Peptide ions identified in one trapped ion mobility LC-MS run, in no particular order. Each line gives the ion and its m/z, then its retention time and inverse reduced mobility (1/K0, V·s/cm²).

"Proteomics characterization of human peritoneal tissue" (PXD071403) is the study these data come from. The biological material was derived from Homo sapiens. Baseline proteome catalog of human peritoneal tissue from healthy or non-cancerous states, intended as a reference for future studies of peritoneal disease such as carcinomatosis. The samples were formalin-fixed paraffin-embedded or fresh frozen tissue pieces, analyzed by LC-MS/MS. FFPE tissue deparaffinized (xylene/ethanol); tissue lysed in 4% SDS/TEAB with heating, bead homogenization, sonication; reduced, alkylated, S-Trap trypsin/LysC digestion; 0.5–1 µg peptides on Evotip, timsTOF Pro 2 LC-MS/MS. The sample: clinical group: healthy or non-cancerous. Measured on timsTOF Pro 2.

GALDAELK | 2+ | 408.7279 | 23.4 min | 0.778
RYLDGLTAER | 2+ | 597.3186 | 25.9 min | 0.904